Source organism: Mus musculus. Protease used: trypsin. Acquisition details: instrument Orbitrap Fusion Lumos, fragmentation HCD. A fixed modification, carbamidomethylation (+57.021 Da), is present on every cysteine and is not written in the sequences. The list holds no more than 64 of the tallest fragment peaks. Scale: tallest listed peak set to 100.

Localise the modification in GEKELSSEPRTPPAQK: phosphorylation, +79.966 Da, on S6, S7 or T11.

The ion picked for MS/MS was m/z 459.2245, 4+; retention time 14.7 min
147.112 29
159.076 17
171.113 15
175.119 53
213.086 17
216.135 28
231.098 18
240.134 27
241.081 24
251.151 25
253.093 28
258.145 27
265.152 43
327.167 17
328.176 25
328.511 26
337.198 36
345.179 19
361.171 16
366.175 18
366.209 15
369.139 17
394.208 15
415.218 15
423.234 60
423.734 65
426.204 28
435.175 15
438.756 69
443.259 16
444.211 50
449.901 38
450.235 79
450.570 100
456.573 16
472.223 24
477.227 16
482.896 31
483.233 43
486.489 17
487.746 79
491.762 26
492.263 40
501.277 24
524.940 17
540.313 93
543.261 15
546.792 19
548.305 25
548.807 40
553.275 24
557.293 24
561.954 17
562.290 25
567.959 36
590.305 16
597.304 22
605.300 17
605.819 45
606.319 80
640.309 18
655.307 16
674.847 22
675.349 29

Position of the modification: T11. Written out: GEKELSSEPRT[Phospho]PPAQK. For y6(2+) at 361.171, b7(2+) at 366.175 and y8(2+) at 487.746, T11 gives a match and placement on S7 gives none. Putting the modification on T11 matches y6(2+) at 361.171, b7(2+) at 366.175 and y8(2+) at 487.746; putting it on S6 does not.

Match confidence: 98%
Ions assigned:
147.112,y1
159.076,a2
258.145,y2-NH3
361.171,y6(2+)
366.175,b7(2+)
394.208,int. PPAQ
426.204,b4-H2O
435.175,int. PRT[Phospho]
438.756,y8-H3PO4(2+)
443.259,y4
444.211,b4
487.746,y8(2+)
540.313,y5
543.261,y9-H2O(2+)
546.792,y10-H3PO4(2+)
557.293,b5
590.305,y11-H3PO4(2+)